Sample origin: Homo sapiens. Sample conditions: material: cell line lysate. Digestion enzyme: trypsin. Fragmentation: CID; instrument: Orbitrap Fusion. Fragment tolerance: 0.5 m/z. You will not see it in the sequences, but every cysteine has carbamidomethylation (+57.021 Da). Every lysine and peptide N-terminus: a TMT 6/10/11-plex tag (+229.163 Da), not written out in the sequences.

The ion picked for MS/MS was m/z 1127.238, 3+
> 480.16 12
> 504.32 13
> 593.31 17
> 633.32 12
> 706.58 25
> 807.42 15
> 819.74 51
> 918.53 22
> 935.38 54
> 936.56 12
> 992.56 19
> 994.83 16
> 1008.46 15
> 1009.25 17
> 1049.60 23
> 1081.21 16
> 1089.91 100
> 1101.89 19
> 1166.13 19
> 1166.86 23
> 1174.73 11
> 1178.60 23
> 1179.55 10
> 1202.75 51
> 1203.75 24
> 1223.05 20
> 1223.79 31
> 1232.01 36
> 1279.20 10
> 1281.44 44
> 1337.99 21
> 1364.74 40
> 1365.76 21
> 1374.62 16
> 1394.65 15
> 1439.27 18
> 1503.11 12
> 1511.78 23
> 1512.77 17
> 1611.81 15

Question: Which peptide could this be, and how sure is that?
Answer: SYILTQGPLPNTCGHFWEMVWEQK (confident, 99%)

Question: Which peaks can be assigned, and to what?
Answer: 480.16 -> b2, 504.32 -> y2, 593.31 -> b3, 633.32 -> y3, 706.58 -> b4, 807.42 -> b5, 918.53 -> y5, 935.38 -> b15++, 992.56 -> b7, 1008.46 -> b16++, 1049.60 -> y6, 1089.91 -> y15++, 1101.89 -> b17++, 1166.13 -> b18++, 1174.73 -> a9, 1178.60 -> y7, 1179.55 -> y7 13C, 1202.75 -> b9, 1203.75 -> b9 13C, 1232.01 -> b19++, 1281.44 -> b20++, 1337.99 -> y20++, 1364.74 -> y8, 1365.76 -> y8 13C, 1374.62 -> b21++, 1394.65 -> y21++, 1503.11 -> b23++, 1511.78 -> y9, 1512.77 -> y9 13C